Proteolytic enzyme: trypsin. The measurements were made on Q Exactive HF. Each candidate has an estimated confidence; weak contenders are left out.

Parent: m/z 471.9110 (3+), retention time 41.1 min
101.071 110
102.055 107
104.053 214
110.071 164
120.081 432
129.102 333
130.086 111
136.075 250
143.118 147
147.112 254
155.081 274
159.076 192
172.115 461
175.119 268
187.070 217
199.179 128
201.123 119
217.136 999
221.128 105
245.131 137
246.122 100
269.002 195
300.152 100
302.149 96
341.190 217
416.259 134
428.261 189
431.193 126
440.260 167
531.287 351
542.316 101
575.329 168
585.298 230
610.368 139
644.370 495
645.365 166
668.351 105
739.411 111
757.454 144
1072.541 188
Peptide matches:
1) MIPGFEEGLVGHK 0.99
Modified residues: none | Calculated mass: 1412.7122 Da | Bond coverage: 7 of 12 | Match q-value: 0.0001
Annotation: 217.136 a2, 120.081 immonium F, 129.102 y1-H2O, 147.112 y1, 585.298 y11++, 341.190 y3, 104.053 immonium M, 1072.541 y10, 440.260 y4, 110.071 immonium H, 610.368 y6, 245.131 b2, 431.193 int(PGFE), 130.086 y1-NH3, 739.411 y7, 102.055 immonium E, 300.152 int(EGL), 302.149 int(PGF)